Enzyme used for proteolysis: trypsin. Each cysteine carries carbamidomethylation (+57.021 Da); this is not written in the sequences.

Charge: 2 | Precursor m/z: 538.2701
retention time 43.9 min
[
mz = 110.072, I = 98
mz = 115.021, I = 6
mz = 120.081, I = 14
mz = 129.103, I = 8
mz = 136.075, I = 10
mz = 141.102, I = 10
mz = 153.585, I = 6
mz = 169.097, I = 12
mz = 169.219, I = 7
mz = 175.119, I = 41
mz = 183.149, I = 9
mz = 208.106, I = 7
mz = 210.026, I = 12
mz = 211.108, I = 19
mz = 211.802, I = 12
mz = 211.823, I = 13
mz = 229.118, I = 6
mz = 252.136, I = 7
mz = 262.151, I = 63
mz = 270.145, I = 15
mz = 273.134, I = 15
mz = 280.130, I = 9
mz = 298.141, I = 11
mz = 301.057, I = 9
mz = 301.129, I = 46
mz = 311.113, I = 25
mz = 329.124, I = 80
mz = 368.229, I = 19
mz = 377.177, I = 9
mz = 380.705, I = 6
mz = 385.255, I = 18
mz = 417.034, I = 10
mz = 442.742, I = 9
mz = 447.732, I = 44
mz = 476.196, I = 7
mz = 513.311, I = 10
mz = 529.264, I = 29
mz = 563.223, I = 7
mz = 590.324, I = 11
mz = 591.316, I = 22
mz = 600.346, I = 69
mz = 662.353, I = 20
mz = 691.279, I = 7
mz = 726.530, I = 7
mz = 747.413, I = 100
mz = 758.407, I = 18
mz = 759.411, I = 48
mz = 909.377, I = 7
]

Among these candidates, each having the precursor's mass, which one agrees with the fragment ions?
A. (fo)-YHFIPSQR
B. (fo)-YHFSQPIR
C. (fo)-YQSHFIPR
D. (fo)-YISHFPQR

Final answer: B, (fo)-YHFSQPIR. b and y ions with a match: 6 for A, 10 for B, 4 for C and 2 for D.

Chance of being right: 0.85
Explained peaks:
y(6)	747.413
imm(H)	110.072
b(2)	329.124
y(5)	600.346
a(2)	301.129
y(1)	175.119
parent-18^2	529.264
b(2)-18	311.113
y(3)-17	368.229
y(3)	385.255
imm(F)	120.081
imm(Y)	136.075
y(4)	513.311
y(7)^2	442.742
b(5)	691.279
b(4)	563.223
b(3)	476.196